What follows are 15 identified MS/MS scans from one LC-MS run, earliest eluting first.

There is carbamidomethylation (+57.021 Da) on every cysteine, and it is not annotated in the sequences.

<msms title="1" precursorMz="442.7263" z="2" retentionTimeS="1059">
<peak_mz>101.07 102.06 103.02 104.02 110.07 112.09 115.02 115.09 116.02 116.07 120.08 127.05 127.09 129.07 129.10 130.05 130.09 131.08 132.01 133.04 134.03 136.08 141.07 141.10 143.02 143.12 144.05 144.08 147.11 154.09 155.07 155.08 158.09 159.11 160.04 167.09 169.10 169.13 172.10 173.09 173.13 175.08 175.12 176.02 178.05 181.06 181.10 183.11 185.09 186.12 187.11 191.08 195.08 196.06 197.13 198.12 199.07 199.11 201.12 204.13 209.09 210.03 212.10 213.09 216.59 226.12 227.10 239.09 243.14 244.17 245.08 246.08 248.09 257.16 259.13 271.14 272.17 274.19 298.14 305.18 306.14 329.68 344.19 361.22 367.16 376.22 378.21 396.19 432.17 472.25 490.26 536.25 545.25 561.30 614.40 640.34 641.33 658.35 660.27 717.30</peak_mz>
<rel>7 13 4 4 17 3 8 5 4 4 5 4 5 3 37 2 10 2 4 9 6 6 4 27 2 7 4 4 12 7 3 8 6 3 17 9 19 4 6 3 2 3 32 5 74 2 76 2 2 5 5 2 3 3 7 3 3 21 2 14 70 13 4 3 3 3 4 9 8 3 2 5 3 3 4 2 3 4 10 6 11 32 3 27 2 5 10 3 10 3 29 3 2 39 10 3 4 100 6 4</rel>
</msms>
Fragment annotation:
* 175.12 = y1
* 274.19 = y2
* 361.22 = y3
* 490.26 = y4
* 561.30 = y5
* 658.35 = y6
* 329.68 = y6^2
* 378.21 = y7^2
* 227.10 = b2
* 158.09 = y1-17
* 257.16 = y2-17
* 344.19 = y3-17
* 472.25 = y4-18
* 640.34 = y6-18
* 641.33 = y6-17
* 209.09 = b2-18
* 306.14 = b3-18
* 102.06 = a1
* 199.11 = a2
* 298.14 = PAE internal
* 112.09 = imm(R-17)
Possible identities:
1. EPPAESVR	99%

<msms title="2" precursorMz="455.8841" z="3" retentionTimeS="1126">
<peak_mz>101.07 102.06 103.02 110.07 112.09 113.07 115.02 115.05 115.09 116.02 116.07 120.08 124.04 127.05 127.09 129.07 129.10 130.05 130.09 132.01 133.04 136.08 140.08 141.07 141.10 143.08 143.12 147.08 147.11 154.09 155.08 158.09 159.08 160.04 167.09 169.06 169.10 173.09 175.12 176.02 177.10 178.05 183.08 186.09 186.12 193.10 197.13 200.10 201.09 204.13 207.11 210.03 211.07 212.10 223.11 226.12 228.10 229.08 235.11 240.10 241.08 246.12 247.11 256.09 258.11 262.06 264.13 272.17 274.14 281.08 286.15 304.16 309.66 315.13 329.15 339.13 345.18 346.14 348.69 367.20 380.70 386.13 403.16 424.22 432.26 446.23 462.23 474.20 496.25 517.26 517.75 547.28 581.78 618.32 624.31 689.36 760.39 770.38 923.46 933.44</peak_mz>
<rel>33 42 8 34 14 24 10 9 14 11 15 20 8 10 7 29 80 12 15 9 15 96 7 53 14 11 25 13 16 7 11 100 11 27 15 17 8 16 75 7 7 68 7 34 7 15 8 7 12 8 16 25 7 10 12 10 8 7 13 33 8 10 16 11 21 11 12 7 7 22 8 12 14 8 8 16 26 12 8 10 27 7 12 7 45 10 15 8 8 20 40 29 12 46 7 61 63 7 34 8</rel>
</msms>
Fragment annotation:
* 175.12 = y1
* 304.16 = y2
* 432.26 = y3
* 547.28 = y4
* 274.14 = y4^2
* 618.32 = y5
* 309.66 = y5^2
* 689.36 = y6
* 345.18 = y6^2
* 760.39 = y7
* 380.70 = y7^2
* 923.46 = y8
* 462.23 = y8^2
* 186.09 = b2
* 315.13 = b3
* 286.15 = y2-18
* 517.26 = y9-18^2
* 517.75 = y9-17^2
* 581.78 = y10-18^2
* 169.06 = b2-17
* 158.09 = a2
* 115.09 = AA-28 internal
* 143.08 = AA internal
* 173.09 = AE-28 internal
* 183.08 = AE-18 internal
* 201.09 = AE internal
* 207.11 = YA-28 internal
* 235.11 = YA internal
* 240.10 = EQ-18 internal
* 258.11 = EQ internal
* 329.15 = AEQ internal
* 101.07 = imm(Q)
* 102.06 = imm(E)
* 112.09 = imm(R-17)
* 136.08 = imm(Y)
Possible identities:
1. NAEQYAAADKER	99%

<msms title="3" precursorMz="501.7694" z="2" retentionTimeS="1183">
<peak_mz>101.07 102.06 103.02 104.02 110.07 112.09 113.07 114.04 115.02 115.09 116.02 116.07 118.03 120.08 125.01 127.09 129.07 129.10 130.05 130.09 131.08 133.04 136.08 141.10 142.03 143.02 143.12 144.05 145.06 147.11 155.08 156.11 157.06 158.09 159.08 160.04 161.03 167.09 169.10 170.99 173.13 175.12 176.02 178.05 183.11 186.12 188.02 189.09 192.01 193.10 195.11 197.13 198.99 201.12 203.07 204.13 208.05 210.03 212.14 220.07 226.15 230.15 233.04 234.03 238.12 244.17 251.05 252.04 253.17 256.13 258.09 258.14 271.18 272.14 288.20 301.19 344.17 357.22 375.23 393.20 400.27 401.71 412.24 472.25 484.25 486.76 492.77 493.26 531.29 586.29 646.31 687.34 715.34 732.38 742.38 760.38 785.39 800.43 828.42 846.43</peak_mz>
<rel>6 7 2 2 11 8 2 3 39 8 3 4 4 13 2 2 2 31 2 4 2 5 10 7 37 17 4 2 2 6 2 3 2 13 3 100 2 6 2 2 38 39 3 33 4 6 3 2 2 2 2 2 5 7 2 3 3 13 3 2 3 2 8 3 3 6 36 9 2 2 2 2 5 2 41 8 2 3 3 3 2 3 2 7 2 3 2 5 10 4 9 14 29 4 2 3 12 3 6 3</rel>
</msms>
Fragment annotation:
* 175.12 = y1
* 288.20 = y2
* 531.29 = y4
* 646.31 = y5
* 401.71 = y6^2
* 201.12 = b2
* 357.22 = b3
* 472.25 = b4
* 586.29 = b5
* 715.34 = b6
* 828.42 = b7
* 158.09 = y1-17
* 271.18 = y2-17
* 785.39 = y6-17
* 393.20 = y6-17^2
* 183.11 = b2-18
* 173.13 = a2
* 687.34 = a6
* 800.43 = a7
* 492.77 = prec-18^2
* 493.26 = prec-17^2
* 102.06 = imm(E)
* 112.09 = imm(R-17)
Possible identities:
1. SLRDNELR	98%

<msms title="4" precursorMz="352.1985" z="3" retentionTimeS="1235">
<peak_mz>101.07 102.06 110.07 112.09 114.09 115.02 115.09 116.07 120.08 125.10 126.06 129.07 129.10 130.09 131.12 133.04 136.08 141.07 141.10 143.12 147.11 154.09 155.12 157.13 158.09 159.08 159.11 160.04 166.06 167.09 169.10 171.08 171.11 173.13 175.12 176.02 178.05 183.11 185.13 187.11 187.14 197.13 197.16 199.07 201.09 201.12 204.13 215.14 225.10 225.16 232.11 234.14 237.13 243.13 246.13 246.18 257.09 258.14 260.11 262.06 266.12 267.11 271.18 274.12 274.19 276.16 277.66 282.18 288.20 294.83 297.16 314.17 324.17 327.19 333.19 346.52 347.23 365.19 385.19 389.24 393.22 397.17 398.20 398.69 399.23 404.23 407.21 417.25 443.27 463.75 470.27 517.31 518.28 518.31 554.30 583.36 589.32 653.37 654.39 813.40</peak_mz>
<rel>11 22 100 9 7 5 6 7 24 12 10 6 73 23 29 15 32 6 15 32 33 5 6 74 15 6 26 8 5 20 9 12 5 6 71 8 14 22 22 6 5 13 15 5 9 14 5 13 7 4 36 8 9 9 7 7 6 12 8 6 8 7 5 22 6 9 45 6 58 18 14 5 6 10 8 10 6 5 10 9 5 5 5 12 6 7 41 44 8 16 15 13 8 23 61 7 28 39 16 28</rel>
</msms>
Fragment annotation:
* 175.12 = y1
* 288.20 = y2
* 417.25 = y3
* 554.30 = y4
* 277.66 = y4^2
* 653.37 = y5
* 327.19 = y5^2
* 813.40 = y6
* 407.21 = y6^2
* 463.75 = y7^2
* 158.09 = y1-17
* 271.18 = y2-17
* 399.23 = y3-18
* 398.20 = y6-18^2
* 398.69 = y6-17^2
* 225.16 = b2-17
* 385.19 = b3-17
* 346.52 = prec-17^3
* 397.17 = CVH internal
* 102.06 = imm(E)
* 110.07 = imm(H)
* 112.09 = imm(R-17)
* 133.04 = imm(C(cam))
Possible identities:
1. KICVHELR	99%

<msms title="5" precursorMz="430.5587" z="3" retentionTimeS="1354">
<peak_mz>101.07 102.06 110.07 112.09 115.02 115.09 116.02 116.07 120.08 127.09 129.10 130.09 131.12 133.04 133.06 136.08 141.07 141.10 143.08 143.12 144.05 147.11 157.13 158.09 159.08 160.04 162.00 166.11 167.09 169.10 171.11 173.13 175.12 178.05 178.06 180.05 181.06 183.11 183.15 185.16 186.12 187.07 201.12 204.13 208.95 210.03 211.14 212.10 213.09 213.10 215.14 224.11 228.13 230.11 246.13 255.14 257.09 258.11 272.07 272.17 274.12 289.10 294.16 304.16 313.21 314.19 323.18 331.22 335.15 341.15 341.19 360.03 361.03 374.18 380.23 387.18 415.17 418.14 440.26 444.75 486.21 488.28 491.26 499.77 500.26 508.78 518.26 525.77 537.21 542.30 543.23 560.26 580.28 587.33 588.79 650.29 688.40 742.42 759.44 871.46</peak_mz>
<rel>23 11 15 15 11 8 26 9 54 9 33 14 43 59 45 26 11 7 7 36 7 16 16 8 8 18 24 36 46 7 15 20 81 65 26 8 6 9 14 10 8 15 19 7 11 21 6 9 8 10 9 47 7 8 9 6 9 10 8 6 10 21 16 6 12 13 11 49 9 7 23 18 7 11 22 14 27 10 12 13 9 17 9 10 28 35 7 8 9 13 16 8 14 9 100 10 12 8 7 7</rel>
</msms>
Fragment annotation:
* 175.12 = y1
* 331.22 = y2
* 166.11 = y2^2
* 759.44 = y6
* 380.23 = y6^2
* 444.75 = y7^2
* 508.78 = y8^2
* 588.79 = y9^2
* 274.12 = b2
* 158.09 = y1-17
* 313.21 = y2-18
* 314.19 = y2-17
* 542.30 = y4-17
* 742.42 = y6-17
* 871.46 = y7-17
* 499.77 = y8-18^2
* 500.26 = y8-17^2
* 580.28 = y9-17^2
* 246.13 = a2
* 418.14 = CQE internal
* 101.07 = imm(Q)
* 102.06 = imm(E)
* 112.09 = imm(R-17)
* 133.04 = imm(C(cam))
Possible identities:
1. ICQETVIDRR	99%

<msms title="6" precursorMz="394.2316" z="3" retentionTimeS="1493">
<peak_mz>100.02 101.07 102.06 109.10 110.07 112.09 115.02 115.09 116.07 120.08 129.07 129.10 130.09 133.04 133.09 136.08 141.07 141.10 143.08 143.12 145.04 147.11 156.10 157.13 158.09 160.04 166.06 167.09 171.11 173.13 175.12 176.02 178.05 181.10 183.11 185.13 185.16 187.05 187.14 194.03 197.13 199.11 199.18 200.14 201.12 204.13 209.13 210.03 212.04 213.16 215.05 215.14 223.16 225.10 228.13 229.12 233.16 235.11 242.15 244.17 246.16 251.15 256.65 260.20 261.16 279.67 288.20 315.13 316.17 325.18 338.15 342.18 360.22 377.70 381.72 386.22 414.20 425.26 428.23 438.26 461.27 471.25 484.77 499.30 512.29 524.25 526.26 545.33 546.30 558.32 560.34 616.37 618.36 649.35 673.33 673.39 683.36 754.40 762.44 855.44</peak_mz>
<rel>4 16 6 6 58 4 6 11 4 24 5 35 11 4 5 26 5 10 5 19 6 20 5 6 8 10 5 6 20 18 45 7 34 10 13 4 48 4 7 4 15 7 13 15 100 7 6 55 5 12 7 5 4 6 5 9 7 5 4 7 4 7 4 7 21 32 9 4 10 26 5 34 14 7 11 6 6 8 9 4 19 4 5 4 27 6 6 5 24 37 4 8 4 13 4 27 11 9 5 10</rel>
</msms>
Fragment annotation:
* 175.12 = y1
* 288.20 = y2
* 546.30 = y5
* 683.36 = y6
* 342.18 = y6^2
* 754.40 = y7
* 377.70 = y7^2
* 855.44 = y8
* 428.23 = y8^2
* 484.77 = y9^2
* 213.16 = b2
* 158.09 = y1-17
* 185.16 = a2
* 110.07 = imm(H)
* 112.09 = imm(R-17)
Possible identities:
1. VLITAHGNSLR	99%

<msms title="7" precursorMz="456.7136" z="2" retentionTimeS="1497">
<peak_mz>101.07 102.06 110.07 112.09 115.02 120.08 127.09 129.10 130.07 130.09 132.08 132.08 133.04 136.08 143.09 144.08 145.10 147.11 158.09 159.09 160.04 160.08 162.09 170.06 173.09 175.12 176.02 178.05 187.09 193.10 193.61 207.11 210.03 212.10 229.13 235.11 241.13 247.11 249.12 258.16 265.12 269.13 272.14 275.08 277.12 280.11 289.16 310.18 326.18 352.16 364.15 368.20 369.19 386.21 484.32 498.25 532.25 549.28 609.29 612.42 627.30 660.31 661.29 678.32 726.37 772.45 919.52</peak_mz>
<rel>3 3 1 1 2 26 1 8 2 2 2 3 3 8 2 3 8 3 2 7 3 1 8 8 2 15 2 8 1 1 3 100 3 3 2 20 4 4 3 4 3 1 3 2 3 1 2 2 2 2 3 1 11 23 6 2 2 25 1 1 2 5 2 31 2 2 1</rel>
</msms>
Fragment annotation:
* 175.12 = y1
* 289.16 = y2
* 386.21 = y3
* 549.28 = y4
* 678.32 = y5
* 235.11 = b2
* 364.15 = b3
* 158.09 = y1-17
* 272.14 = y2-17
* 368.20 = y3-18
* 369.19 = y3-17
* 532.25 = y4-17
* 660.31 = y5-18
* 661.29 = y5-17
* 207.11 = a2
* 212.10 = PN internal
* 249.12 = FE-28 internal
* 277.12 = FE internal
* 102.06 = imm(E)
* 112.09 = imm(R-17)
* 120.08 = imm(F)
* 136.08 = imm(Y)
Possible identities:
1. SFEYPNR	99%

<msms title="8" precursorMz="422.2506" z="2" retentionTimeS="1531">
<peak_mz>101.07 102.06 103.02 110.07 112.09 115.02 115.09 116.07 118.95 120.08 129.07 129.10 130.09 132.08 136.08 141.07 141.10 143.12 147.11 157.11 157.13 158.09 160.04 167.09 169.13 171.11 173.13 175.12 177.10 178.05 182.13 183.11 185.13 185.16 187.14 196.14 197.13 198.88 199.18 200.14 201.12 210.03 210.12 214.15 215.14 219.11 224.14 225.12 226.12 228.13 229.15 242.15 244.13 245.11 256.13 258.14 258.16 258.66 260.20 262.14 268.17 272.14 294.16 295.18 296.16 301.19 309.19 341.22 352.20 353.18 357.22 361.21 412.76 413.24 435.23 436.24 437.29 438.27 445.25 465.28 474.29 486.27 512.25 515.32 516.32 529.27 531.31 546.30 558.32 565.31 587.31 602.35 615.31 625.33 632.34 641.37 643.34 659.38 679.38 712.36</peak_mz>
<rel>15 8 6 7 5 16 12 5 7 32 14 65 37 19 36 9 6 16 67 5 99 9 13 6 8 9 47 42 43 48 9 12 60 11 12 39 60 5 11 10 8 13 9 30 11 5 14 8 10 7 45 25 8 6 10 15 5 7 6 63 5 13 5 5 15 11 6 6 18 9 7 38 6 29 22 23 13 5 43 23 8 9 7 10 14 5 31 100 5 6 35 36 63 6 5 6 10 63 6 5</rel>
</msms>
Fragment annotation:
* 147.11 = y1
* 262.14 = y2
* 361.21 = y3
* 474.29 = y4
* 531.31 = y5
* 602.35 = y6
* 242.15 = b2
* 129.10 = y1-18
* 130.09 = y1-17
* 244.13 = y2-18
* 245.11 = y2-17
* 224.14 = b2-18
* 225.12 = b2-17
* 295.18 = b3-18
* 296.16 = b3-17
* 352.20 = b4-18
* 353.18 = b4-17
* 465.28 = b5-18
* 679.38 = b7-18
* 101.07 = a1
* 214.15 = a2
* 413.24 = prec-18^2
* 341.22 = AGIV internal
Possible identities:
1. QLAGIVDK	99%

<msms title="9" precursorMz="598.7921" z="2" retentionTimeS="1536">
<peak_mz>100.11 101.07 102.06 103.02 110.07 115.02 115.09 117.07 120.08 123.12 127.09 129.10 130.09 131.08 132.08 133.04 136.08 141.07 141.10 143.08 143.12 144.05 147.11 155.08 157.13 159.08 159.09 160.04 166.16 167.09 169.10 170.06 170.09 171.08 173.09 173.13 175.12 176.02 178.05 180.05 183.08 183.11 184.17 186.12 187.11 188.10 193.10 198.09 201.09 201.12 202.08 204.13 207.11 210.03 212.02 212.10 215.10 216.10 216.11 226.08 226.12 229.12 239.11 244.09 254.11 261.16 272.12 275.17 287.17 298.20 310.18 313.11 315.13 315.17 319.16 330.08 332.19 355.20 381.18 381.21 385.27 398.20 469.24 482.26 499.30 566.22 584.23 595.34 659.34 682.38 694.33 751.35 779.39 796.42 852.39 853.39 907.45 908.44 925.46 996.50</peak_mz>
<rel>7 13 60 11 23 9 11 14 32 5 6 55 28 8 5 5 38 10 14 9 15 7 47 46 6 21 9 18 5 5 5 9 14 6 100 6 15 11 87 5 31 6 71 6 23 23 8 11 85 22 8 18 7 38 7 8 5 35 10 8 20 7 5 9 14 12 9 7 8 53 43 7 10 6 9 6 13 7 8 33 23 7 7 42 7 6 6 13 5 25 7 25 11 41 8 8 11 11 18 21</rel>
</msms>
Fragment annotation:
* 147.11 = y1
* 310.18 = y2
* 381.21 = y3
* 482.26 = y4
* 595.34 = y5
* 682.38 = y6
* 796.42 = y7
* 925.46 = y8
* 996.50 = y9
* 201.09 = b2
* 272.12 = b3
* 129.10 = y1-18
* 130.09 = y1-17
* 779.39 = y7-17
* 907.45 = y8-18
* 908.44 = y8-17
* 183.08 = b2-18
* 254.11 = b3-18
* 584.23 = b6-18
* 102.06 = a1
* 173.09 = a2
* 315.13 = AEN internal
* 315.17 = NSL internal
* 136.08 = imm(Y)
Possible identities:
1. EAAENSLTAYK	99%

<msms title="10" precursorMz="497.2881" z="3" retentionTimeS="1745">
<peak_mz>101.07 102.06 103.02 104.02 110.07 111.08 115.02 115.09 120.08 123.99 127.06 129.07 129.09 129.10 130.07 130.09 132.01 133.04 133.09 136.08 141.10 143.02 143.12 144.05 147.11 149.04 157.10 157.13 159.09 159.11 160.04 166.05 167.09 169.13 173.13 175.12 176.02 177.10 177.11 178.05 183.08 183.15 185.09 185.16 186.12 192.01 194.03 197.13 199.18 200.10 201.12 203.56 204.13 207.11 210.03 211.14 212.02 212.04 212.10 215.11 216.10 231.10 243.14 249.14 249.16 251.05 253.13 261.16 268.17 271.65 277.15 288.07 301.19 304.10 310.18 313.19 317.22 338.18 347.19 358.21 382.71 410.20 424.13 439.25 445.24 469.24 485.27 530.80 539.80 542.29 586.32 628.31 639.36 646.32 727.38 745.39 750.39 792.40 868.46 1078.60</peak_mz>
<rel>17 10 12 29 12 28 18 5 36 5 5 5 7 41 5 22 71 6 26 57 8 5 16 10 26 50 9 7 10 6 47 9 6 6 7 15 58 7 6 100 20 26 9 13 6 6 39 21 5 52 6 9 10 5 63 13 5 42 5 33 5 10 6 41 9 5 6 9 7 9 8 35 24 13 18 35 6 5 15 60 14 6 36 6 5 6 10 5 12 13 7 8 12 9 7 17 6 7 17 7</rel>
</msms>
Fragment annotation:
* 147.11 = y1
* 317.22 = y3
* 159.11 = y3^2
* 639.36 = y7
* 868.46 = y9
* 1078.60 = y11
* 539.80 = y11^2
* 200.10 = b2
* 313.19 = b3
* 129.10 = y1-18
* 130.09 = y1-17
* 750.39 = y8-17
* 530.80 = y11-18^2
* 183.08 = b2-17
* 101.07 = imm(Q)
* 110.07 = imm(H)
Possible identities:
1. AQIVPLTQGAGHGLK	90%

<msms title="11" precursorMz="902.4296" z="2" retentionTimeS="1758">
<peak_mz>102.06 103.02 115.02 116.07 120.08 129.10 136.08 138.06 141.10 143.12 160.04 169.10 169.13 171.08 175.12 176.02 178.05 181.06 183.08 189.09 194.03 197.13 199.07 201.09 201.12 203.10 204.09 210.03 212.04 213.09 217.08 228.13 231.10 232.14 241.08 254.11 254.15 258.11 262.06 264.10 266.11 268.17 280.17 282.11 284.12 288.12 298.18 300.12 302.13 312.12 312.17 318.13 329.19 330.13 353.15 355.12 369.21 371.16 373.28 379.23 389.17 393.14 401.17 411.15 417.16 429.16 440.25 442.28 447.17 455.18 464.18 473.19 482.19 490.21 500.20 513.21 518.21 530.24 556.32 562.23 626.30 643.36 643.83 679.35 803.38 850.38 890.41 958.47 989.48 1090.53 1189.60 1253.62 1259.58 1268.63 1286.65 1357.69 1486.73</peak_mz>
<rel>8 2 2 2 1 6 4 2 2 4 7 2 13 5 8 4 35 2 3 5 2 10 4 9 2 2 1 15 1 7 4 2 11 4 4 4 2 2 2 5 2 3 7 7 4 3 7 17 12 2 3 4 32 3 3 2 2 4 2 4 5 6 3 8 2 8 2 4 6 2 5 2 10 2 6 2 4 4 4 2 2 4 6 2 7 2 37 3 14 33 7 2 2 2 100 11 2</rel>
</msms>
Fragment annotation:
* 175.12 = y1
* 232.14 = y2
* 329.19 = y3
* 442.28 = y4
* 556.32 = y5
* 803.38 = y7
* 890.41 = y8
* 989.48 = y9
* 1090.53 = y10
* 1189.60 = y11
* 1286.65 = y12
* 643.83 = y12^2
* 1357.69 = y13
* 679.35 = y13^2
* 1486.73 = y14
* 217.08 = b2
* 318.13 = b3
* 447.17 = b4
* 518.21 = b5
* 312.17 = y3-17
* 1268.63 = y12-18
* 199.07 = b2-18
* 300.12 = b3-18
* 429.16 = b4-18
* 500.20 = b5-18
* 102.06 = a1
* 189.09 = a2
* 490.21 = a5
* 141.10 = AP-28 internal
* 169.10 = AP internal
* 169.13 = PV-28 internal
* 183.08 = EA-18 internal
* 197.13 = PV internal
* 201.09 = EA internal
* 201.12 = VT internal
* 203.10 = TE-28 internal
* 213.09 = TE-18 internal
* 228.13 = NL internal
* 231.10 = TE internal
* 268.17 = APV internal
* 280.17 = PVT-18 internal
* 284.12 = TEA-18 internal
* 298.18 = PVT internal
* 302.13 = TEA internal
* 369.21 = APVT internal
* 389.17 = STEA internal
Possible identities:
1. ESTEAPVTVSCSNLPGR	99%

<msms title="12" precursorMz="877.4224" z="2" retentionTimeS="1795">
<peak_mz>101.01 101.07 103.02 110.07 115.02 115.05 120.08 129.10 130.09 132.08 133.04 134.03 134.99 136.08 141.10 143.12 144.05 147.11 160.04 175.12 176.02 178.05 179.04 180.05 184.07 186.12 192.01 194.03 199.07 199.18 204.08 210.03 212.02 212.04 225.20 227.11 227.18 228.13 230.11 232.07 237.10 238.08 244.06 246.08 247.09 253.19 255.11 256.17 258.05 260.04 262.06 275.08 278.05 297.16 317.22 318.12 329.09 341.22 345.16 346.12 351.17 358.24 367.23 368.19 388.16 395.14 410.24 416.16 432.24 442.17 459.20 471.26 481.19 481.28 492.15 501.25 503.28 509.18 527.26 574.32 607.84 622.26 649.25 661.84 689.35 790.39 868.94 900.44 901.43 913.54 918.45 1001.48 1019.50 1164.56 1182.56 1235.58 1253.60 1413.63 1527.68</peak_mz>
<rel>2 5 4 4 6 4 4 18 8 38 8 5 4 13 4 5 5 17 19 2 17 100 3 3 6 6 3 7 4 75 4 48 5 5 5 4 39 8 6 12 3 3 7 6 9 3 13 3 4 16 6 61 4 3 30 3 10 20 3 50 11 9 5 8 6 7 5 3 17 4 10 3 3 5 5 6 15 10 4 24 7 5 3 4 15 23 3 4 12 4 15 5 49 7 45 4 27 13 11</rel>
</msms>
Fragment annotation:
* 147.11 = y1
* 317.22 = y3
* 432.24 = y4
* 503.28 = y5
* 574.32 = y6
* 689.35 = y7
* 790.39 = y8
* 918.45 = y9
* 1019.50 = y10
* 1182.56 = y11
* 1253.60 = y12
* 1413.63 = y13
* 1527.68 = y14
* 227.18 = b2
* 341.22 = b3
* 501.25 = b4
* 129.10 = y1-18
* 130.09 = y1-17
* 900.44 = y9-18
* 901.43 = y9-17
* 1001.48 = y10-18
* 1164.56 = y11-18
* 1235.58 = y12-18
* 199.18 = a2
* 204.08 = CA-28 internal
* 228.13 = IN internal
* 230.11 = TQ internal
* 232.07 = CA internal
* 247.09 = NC-28 internal
* 275.08 = NC internal
* 346.12 = NCA internal
* 388.16 = INC internal
* 395.14 = CAY internal
* 459.20 = INCA internal
* 509.18 = NCAY internal
* 101.07 = imm(Q)
* 133.04 = imm(C(cam))
* 136.08 = imm(Y)
Possible identities:
1. LINCAYTQTDAADGIK	99%

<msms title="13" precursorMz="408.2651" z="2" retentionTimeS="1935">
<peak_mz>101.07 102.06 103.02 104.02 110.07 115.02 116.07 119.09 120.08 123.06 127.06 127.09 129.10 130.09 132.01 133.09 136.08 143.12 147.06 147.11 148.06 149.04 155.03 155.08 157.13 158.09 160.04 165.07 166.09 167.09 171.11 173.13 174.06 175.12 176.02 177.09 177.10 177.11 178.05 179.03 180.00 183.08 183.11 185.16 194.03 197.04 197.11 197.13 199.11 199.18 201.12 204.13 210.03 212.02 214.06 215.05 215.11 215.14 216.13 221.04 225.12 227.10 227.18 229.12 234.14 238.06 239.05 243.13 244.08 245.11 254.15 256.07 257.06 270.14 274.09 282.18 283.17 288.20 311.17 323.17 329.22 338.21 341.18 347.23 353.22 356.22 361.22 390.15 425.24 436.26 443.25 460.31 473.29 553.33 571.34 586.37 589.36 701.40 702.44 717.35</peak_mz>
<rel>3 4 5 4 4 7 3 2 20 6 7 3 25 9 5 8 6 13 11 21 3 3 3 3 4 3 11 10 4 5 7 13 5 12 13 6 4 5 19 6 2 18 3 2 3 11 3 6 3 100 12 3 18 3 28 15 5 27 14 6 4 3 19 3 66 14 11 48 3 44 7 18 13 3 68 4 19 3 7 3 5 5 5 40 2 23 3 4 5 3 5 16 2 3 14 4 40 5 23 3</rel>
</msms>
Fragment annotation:
* 147.11 = y1
* 234.14 = y2
* 347.23 = y3
* 460.31 = y4
* 589.36 = y5
* 702.44 = y6
* 227.18 = b2
* 356.22 = b3
* 129.10 = y1-18
* 130.09 = y1-17
* 216.13 = y2-18
* 329.22 = y3-18
* 571.34 = y5-18
* 338.21 = b3-18
* 199.18 = a2
* 443.25 = EILS internal
* 102.06 = imm(E)
Possible identities:
1. IIEILSK	99%

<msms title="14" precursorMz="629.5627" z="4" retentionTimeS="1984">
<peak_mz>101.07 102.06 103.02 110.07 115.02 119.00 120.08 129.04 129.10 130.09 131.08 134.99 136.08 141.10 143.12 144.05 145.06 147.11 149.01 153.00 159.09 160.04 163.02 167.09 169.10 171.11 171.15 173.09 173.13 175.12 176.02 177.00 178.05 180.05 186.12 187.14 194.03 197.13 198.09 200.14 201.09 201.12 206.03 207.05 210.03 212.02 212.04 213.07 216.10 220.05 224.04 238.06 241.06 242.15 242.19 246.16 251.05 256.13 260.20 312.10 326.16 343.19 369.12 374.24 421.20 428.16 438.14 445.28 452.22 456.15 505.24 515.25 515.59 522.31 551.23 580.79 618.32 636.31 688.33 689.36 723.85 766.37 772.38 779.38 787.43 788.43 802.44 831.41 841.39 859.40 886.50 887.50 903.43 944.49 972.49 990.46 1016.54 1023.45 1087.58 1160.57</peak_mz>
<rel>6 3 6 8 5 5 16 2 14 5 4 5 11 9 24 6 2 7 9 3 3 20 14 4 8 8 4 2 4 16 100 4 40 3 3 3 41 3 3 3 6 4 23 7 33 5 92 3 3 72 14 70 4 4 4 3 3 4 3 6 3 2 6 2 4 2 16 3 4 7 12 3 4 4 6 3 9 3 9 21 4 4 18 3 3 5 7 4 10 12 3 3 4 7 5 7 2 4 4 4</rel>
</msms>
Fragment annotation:
* 175.12 = y1
* 522.31 = y4
* 766.37 = y6
* 903.43 = y7
* 452.22 = y7^2
* 990.46 = y8
* 1160.57 = y10
* 580.79 = y10^2
* 688.33 = y12^2
* 723.85 = y13^2
* 515.25 = y14^3
* 343.19 = b2
* 772.38 = b7
* 859.40 = b8
* 972.49 = b9
* 636.31 = y11-17^2
* 326.16 = b2-17
* 841.39 = b8-18
* 421.20 = b8-18^2
* 831.41 = a8
* 944.49 = a9
* 101.07 = imm(Q)
* 102.06 = imm(E)
* 110.07 = imm(H)
* 120.08 = imm(F)
* 159.09 = imm(W)
* 515.59 = y14^3 13C
Possible identities:
1. WRPSTSGSLPASQGLSHEDTVFR	90%

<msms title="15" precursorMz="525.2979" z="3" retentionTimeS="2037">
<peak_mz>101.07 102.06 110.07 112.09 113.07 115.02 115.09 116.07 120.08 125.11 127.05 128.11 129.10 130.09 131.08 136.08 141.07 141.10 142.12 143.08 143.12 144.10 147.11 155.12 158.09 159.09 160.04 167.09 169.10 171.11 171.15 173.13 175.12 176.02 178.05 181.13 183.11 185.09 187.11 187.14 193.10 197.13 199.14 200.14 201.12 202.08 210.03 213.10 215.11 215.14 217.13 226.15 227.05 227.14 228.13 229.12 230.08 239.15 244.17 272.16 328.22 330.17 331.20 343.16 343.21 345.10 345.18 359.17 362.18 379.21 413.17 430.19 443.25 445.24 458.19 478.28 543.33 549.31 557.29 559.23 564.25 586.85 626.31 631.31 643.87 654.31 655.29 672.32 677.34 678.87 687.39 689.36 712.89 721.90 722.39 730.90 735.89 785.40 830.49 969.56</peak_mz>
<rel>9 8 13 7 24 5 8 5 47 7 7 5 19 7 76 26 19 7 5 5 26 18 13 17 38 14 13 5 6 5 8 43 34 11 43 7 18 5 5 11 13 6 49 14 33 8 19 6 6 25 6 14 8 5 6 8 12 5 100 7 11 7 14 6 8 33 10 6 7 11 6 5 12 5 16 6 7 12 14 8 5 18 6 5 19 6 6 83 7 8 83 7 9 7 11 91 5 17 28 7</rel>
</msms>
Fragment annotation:
* 175.12 = y1
* 379.21 = y3
* 478.28 = y4
* 549.31 = y5
* 830.49 = y8
* 543.33 = y10^2
* 586.85 = y11^2
* 643.87 = y12^2
* 687.39 = y13^2
* 730.90 = y14^2
* 201.12 = b2
* 158.09 = y1-17
* 215.11 = y2-17
* 362.18 = y3-17
* 969.56 = y9-17
* 678.87 = y13-17^2
* 721.90 = y14-18^2
* 722.39 = y14-17^2
* 183.11 = b2-18
* 173.13 = a2
* 343.21 = SVR internal
* 112.09 = imm(R-17)
* 120.08 = imm(F)
Possible identities:
1. LSSNSVRPAIAVFGR	99%

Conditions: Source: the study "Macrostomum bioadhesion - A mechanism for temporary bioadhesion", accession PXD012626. The material is from Macrostomum lignano. Experimental condition: strain: DV1; material: adhesive footprints. Proteins were cut into peptides with trypsin. Instrument and fragmentation method: Q Exactive, HCD.